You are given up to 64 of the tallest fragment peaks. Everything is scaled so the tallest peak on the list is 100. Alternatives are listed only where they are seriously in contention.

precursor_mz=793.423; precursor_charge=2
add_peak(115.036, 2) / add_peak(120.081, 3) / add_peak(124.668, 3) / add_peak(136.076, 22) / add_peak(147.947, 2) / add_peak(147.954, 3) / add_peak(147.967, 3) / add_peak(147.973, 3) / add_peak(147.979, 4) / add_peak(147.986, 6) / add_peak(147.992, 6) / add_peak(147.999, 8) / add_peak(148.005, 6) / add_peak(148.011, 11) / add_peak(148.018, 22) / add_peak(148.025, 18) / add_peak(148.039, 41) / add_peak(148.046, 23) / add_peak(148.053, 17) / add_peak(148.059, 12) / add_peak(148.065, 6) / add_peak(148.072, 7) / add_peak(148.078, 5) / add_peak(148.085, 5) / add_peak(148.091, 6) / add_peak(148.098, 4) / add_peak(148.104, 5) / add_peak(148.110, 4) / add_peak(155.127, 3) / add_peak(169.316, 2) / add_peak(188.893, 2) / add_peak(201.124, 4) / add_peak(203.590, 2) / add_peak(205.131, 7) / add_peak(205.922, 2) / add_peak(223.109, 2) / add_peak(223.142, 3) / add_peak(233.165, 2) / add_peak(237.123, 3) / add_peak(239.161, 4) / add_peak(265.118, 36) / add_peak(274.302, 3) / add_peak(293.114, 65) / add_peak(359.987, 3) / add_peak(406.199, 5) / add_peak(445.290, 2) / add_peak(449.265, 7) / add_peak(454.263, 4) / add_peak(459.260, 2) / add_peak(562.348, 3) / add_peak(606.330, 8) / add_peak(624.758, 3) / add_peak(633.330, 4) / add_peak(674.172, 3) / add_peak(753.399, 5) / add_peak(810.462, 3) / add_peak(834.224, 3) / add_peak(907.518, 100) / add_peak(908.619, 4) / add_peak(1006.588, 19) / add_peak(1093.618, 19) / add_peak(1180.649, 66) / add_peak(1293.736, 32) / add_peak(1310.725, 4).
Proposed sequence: YEISSVPTFLFFK[Label:13C(6)15N(2)] (99%)
Calculated monoisotopic mass: 1584.8319 Da
Bond coverage: 9 of 12
From protein: Glutaredoxin-3 (GLRX3, O76003)
Position in protein: 80-92
Organism: Homo sapiens
Observed mass: 1584.831 Da
Peaks accounted for: {"y_1": 155.127, "y_3": 449.265, "y_4": 562.348, "y_6": 810.462, "y_7": 907.518, "y_7^2": 454.263, "y_8": 1006.588, "y_9": 1093.618, "y_10": 1180.649, "y_11": 1293.736, "b_2": 293.114, "b_3": 406.199, "a_2": 265.118, "internal-IS": 201.124, "internal-PTFL": 459.260, "internal-PTFLF": 606.330, "internal-PTFLFF": 753.399, "immonium F": 120.081, "immonium Y": 136.076}

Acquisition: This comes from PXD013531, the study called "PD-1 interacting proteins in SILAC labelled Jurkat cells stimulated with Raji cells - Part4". The analysed material came from Homo sapiens. The sample: strain: Jurkat T cells with heavy-labelled Raji B cells; material: PD-1-OST affinity-purified complexes from cell lysate; extract: Strep-Tactin affinity purification. Proteins were proteolysed with trypsin. MS used: Orbitrap Fusion Lumos. Where isotope peaks gave a fragment's charge, it was converted to its singly charged m/z.